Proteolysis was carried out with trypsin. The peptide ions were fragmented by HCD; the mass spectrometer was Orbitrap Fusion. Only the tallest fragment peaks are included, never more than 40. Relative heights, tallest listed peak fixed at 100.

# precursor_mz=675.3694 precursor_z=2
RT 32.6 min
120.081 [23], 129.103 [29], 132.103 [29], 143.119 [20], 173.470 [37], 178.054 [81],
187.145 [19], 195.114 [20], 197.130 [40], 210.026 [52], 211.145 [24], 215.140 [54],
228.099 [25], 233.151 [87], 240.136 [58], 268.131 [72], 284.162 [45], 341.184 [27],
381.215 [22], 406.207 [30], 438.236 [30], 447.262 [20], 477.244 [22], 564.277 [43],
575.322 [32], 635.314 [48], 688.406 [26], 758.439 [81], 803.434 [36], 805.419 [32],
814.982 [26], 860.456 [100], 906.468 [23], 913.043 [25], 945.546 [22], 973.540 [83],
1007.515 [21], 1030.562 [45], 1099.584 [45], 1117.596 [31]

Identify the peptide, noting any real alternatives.
* KLEGFLDGIGSTI: confident, 99%

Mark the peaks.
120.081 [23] [F immonium], 129.103 [29] [n/a], 132.103 [29] [y1+], 143.119 [20] [n/a], 173.470 [37] [n/a], 178.054 [81] [n/a],
187.145 [19] [n/a], 195.114 [20] [n/a], 197.130 [40] [n/a], 210.026 [52] [n/a], 211.145 [24] [n/a], 215.140 [54] [y2-H2O+],
228.099 [25] [n/a], 233.151 [87] [y2+], 240.136 [58] [n/a], 268.131 [72] [n/a], 284.162 [45] [n/a], 341.184 [27] [n/a],
381.215 [22] [n/a], 406.207 [30] [n/a], 438.236 [30] [n/a], 447.262 [20] [n/a], 477.244 [22] [n/a], 564.277 [43] [n/a],
575.322 [32] [b5+], 635.314 [48] [n/a], 688.406 [26] [b6+], 758.439 [81] [n/a], 803.434 [36] [b7+], 805.419 [32] [n/a],
814.982 [26] [n/a], 860.456 [100] [b8+], 906.468 [23] [n/a], 913.043 [25] [n/a], 945.546 [22] [a9+], 973.540 [83] [b9+],
1007.515 [21] [n/a], 1030.562 [45] [b10+], 1099.584 [45] [b11-H2O+], 1117.596 [31] [b11+]

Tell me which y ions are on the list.
y1 and y2.

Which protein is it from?
RNA polymerase sigma factor SigA (rpoD, Q1PW65, Kuenenia stuttgartiensis), residues 539 to 551.

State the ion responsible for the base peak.
m/z 860.456 is assigned as b8+, that is, the first 8 residues (KLEGFLDG), charge 1+.

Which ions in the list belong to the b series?
b5, b6, b7, b8, b9, b10 and b11.